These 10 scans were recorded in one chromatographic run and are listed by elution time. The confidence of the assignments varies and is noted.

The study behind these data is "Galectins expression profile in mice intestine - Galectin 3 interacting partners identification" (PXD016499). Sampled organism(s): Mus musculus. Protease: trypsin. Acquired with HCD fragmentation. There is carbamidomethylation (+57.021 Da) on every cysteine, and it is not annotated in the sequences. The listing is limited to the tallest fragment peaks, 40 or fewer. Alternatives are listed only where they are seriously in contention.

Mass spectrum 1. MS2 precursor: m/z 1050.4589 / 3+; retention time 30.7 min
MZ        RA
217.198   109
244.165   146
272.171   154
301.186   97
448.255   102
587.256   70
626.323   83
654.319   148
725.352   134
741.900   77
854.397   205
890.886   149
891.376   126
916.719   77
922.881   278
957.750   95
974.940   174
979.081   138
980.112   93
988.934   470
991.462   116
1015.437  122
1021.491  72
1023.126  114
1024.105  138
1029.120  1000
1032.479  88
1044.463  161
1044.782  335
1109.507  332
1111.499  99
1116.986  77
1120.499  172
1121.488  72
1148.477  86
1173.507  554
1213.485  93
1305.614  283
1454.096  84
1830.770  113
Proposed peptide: TLTSGGHAEHEGKPYCNHPCYSAM(ox)FGPK - fairly confident
Bonds covered: 11 of 27
Source protein: Cysteine-rich protein 1 (Crip1, P63254)
Matched peaks: 244.165 y2; 301.186 y3; 448.255 y4; 1173.507 y10; 587.256 y10(2+); 922.881 y15(2+); 1015.437 y17(2+); 1148.477 y19(2+); 979.081 y26(3+); 654.319 b7; 725.352 b8; 854.397 b9; 991.462 b10; 1120.499 b11; 1305.614 b13; 988.934 b18(2+); 1109.507 y10-CH4SO; 890.886 y15-CH4SO(2+); 626.323 a7; 1029.120 p-CH4SO(3+); 1044.463 p-H2O(3+); 1044.782 p-NH3(3+)

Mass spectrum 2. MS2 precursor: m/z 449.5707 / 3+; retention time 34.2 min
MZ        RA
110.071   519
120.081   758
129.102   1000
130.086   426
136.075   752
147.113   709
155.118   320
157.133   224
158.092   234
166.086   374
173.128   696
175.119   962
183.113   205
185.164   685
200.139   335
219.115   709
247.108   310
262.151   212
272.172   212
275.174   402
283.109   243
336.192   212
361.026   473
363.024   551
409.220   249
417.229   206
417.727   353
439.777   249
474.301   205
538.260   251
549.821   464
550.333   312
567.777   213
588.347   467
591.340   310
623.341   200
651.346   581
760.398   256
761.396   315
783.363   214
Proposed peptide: VLNQEEMDKIK - tentative
Matched peaks: 147.113 y1; 567.777 y9(2+); 129.102 y1-H2O; 130.086 y1-NH3; 185.164 a2

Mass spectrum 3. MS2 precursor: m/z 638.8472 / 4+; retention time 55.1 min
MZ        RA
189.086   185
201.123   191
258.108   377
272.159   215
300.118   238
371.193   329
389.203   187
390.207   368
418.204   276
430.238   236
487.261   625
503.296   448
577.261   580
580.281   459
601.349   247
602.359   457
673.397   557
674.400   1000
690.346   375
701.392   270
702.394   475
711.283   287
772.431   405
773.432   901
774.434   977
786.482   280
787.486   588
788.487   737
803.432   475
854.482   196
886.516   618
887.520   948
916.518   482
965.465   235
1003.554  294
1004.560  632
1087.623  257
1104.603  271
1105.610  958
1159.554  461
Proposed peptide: RLVGQGATAVLLDVPDSEGEAQAKK - tentative
Matched peaks: 1159.554 y11; 580.281 y11(2+); 854.482 b9
Another precursor seems to contribute: AVTSEIAVLQSR, 2+, precursor 637.36. Ions: 272.159 b3; 390.207 y3; 503.296 y4; 602.359 y5; 673.397 y6; 786.482 y7

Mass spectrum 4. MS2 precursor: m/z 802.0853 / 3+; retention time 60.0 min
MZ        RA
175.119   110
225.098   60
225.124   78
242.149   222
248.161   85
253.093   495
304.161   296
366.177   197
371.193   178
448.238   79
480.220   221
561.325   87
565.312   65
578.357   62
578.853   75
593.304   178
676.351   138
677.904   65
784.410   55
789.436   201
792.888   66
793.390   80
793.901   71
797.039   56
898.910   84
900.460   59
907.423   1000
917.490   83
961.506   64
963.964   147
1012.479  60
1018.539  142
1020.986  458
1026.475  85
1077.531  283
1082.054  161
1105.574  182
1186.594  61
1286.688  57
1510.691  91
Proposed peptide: IQELQSEKETLSTQLDLAETK - confident
Bonds covered: 11 of 20
Source protein: Rho-associated protein kinase 1 (Rock1, P70335)
Matched peaks: 248.161 y2; 448.238 y4; 561.325 y5; 676.351 y6; 789.436 y7; 917.490 y8; 1018.539 y9; 1105.574 y10; 1082.054 y19(2+); 242.149 b2; 371.193 b3; 1186.594 b10; 900.460 y8-NH3; 225.124 b2-NH3

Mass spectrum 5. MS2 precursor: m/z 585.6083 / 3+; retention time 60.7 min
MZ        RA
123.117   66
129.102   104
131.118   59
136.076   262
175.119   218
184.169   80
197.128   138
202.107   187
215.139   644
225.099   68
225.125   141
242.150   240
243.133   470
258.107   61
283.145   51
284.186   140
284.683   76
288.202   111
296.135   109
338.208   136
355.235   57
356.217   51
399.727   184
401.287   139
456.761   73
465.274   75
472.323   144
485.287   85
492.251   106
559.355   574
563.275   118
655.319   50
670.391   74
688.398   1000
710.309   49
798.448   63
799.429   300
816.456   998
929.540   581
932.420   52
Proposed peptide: LSEKETEDLM(ox)AWMR - fairly confident
Bonds covered: 4 of 13
Source protein: Heat shock protein 75 kDa, mitochondrial (Trap1, Q9CQN1)
Matched peaks: 175.119 y1; 563.275 y4; 710.309 y5; 932.420 b8

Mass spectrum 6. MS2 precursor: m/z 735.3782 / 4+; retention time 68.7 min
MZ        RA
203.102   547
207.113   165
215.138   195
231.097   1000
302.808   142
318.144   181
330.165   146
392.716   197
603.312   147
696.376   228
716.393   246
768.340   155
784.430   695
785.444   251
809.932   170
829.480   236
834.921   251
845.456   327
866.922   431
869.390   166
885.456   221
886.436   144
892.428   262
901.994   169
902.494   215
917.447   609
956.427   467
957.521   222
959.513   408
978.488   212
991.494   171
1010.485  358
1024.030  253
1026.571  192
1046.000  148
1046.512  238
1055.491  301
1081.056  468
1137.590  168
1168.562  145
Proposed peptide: TEVSFTLNEDLANIHDIGGKPASVSAPR - fairly confident
Bonds covered: 12 of 27
Source protein: General transcription factor IIF subunit 2 (Gtf2f2, Q8R0A0)
Matched peaks: 784.430 y8; 392.716 y8(2+); 1026.571 y11; 696.376 y14(2+); 809.932 y16(2+); 845.456 y17(2+); 901.994 y18(2+); 959.513 y19(2+); 1024.030 y20(2+); 1081.056 y21(2+); 1137.590 y22(2+); 231.097 b2; 330.165 b3; 892.428 b8; 207.113 y4-NH3(2+); 203.102 a2; 215.138 int. TL; 902.494 y18(2+) M+1
Another precursor seems to contribute: LAWTGIQEHLVSTGFNQM(ox)R, 3+, precursor 735.37. Ions: 768.340 y6; 869.390 y7; 956.427 y8; 1055.491 y9

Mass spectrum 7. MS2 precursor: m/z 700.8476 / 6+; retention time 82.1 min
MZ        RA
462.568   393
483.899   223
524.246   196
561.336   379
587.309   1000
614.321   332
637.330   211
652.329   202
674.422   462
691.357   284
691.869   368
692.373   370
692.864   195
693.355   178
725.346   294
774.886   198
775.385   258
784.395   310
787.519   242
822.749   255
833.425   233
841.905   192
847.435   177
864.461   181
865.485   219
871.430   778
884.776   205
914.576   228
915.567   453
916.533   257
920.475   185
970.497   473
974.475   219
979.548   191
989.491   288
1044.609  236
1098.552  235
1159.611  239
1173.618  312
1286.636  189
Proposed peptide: RNPQTHLKDPDM(ox)VWDFWSLRPESLHQVSFLFSDR - fairly confident
Bonds covered: 9 of 33
Matched peaks: 524.246 y4; 637.330 y5; 784.395 y6; 871.430 y7; 970.497 y8; 1098.552 y9; 822.749 y20(3+); 884.776 y21(3+); 725.346 b12(2+); 483.899 b12(3+); 774.886 b13(2+); 775.385 b13(2+) M+1

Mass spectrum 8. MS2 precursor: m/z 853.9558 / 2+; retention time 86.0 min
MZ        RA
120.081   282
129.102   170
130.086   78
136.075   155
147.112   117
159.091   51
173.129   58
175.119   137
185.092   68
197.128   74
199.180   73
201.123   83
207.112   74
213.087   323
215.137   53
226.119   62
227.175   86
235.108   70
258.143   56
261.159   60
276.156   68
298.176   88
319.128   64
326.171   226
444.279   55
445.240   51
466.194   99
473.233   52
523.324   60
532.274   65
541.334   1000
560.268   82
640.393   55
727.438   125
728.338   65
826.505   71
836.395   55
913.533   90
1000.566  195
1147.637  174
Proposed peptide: FSPDIFSSVSVPPSLK - confident
Bonds covered: 10 of 15
Source protein: Enhancer of mRNA-decapping protein 4 (Edc4, Q3UJB9)
Matched peaks: 147.112 y1; 444.279 y4; 541.334 y5; 640.393 y6; 727.438 y7; 826.505 y8; 913.533 y9; 1000.566 y10; 1147.637 y11; 235.108 b2; 560.268 b5; 129.102 y1-H2O; 130.086 y1-NH3; 523.324 y5-H2O; 207.112 a2; 532.274 a5; 173.129 int. SL-CO; 185.092 int. SP; 197.128 int. VP; 201.123 int. SL; 213.087 int. PD; 261.159 int. IF; 298.176 int. PSL; 326.171 int. PDI; 120.081 imm(F)

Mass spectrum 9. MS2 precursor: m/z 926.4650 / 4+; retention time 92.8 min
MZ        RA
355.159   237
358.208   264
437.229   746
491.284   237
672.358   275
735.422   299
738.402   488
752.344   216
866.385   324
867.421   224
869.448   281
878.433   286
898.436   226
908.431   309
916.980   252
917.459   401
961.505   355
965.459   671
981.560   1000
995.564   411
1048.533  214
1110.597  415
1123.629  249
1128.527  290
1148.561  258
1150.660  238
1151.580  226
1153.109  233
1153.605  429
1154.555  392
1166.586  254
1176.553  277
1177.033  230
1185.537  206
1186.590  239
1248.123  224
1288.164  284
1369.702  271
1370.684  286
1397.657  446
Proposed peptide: IHWWENVYGFDMSCIKDVAIKEPLVDVVDPK - fairly confident
Bonds covered: 11 of 30
Source protein: Protein arginine N-methyltransferase 1 (Prmt1, Q9JIF0)
Matched peaks: 672.358 y6; 981.560 y9; 491.284 y9(2+); 1110.597 y10; 1288.164 y23(2+); 1369.702 y24(2+); 1151.580 y29(3+); 437.229 b3; 752.344 b5; 866.385 b6; 965.459 b7; 1128.527 b8; 1185.537 b9; 1176.553 b19(2+)

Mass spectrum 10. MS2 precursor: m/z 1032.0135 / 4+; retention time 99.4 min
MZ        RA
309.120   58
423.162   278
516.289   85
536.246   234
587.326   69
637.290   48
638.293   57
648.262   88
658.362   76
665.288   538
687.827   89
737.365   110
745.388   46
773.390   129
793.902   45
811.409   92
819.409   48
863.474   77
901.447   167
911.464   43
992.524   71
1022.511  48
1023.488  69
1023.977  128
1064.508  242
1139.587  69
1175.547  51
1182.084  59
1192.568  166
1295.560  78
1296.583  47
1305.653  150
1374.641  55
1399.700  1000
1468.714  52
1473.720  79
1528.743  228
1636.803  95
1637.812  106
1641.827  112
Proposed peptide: QVQEFLKDGDDVVIIGLFQGDGDPAYLQYQDAANNLR - fairly confident
Bonds covered: 15 of 36
Source protein: Protein disulfide-isomerase A4 (Pdia4, P08003)
Matched peaks: 516.289 y4; 587.326 y5; 658.362 y6; 773.390 y7; 901.447 y8; 1064.508 y9; 1192.568 y10; 1305.653 y11; 1468.714 y12; 1636.803 y14; 745.388 b6; 638.293 b11(2+); 1374.641 b12; 687.827 b12(2+); 1473.720 b13; 737.365 b13(2+); 793.902 b14(2+); 1175.547 y10-NH3; 1637.812 y14 M+1